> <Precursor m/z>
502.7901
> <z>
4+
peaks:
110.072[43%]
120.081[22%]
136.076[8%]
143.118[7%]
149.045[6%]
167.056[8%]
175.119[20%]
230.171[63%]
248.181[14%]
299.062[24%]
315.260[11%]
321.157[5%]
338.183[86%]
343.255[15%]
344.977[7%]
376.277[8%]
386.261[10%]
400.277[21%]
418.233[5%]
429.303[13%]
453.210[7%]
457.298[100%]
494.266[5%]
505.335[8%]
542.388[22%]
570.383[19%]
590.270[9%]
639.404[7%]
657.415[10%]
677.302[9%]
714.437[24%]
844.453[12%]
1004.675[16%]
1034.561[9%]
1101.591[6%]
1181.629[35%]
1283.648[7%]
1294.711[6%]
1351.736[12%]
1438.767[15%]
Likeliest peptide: (+229.16)-IGGISGIFK(+229.16)SHDYR - 99%
Modifications: a TMT 6/10/11-plex tag on the N-terminus and a TMT 6/10/11-plex tag on K9; Monoisotopic mass: 2007.1307 Da; Precursor mass error: +0.3 ppm; Cleavages seen: 13 of 13; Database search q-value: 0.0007; From protein: Lariat debranching enzyme (DBR1, Q9UK59); Position in protein: 120-133
Interpreted peaks:
457.298,b3
338.183,y2
230.171,whole tag
110.072,imm(H)
1181.629,y7
714.437,b6
120.081,imm(F)
542.388,a4
400.277,b2
175.119,y1
570.383,b4
343.255,b1
1438.767,y10
429.303,a3
1351.736,y9
315.260,a1
657.415,b5
1034.561,y6
677.302,y5
590.270,y4
505.335,internal FK(+229.16)
136.076,imm(Y)
639.404,b5-H2O
453.210,y3
1294.711,y8
321.157,y2-NH3

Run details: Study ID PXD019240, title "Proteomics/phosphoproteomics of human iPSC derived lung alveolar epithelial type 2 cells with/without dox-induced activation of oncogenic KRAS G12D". Species: Homo sapiens. Recorded for this sample: strain: iPSC line with NKX2-1 GFP and SFTPC tdTomato reporters; material: iPSC-derived alveolar epithelial type 2 cells; genotype: doxycycline-inducible KRAS G12D in AAVS1; extract: whole proteome; tmt mix: doxycycline vs vehicle. Proteolysis was carried out with trypsin. The data come from Q Exactive HF-X. Where isotope peaks gave a fragment's charge, it was converted to its singly charged m/z.